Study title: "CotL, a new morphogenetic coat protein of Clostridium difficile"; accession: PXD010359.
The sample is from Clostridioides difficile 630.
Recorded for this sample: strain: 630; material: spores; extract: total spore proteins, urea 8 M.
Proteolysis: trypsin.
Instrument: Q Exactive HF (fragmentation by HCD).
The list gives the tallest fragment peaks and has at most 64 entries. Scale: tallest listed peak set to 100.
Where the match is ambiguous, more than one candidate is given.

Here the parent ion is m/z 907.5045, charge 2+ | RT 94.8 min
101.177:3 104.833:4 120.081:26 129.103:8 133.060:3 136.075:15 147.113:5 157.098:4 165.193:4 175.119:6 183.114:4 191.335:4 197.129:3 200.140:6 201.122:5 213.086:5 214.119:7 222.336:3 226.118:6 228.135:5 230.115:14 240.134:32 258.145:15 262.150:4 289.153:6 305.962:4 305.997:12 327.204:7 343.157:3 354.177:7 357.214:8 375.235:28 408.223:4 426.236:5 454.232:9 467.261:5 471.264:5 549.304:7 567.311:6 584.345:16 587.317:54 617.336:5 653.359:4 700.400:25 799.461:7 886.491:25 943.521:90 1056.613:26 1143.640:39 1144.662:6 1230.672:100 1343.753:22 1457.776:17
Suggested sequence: GSIVNISSIGSVLPDLSR
Confidence: almost certain, 99%
Mods: none
Chemical formula: C78H136N22O27
Error: -0.0 ppm
Explained intensity: 74%
Bond coverage: 14 of 17
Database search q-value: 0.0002
Organism: Clostridioides difficile
Precursor neutral mass: 1812.994 Da
Order not fixed by the main ion series: G1-I3, P14-D15
Marked peaks: 175.12 is y1+, 262.15 is y2+, 375.24 is y3+, 587.32 is y5+, 700.40 is y6+, 799.46 is y7+, 886.49 is y8+, 943.52 is y9+, 1056.61 is y10+, 1143.64 is y11+, 1230.67 is y12+, 1343.75 is y13+, 258.15 is b3+, 357.21 is b4+, 584.35 is b6+, 240.13 is b3-H2O+, 454.23 is b5-NH3+, 567.31 is b6-NH3+, 653.36 is b7-H2O+, 183.11 is int. SI-H2O, 200.14 is int. NI-CO, 201.12 is int. SI, 213.09 is int. PD, 214.12 is int. VN, 228.14 is int. NI, 327.20 is int. IVN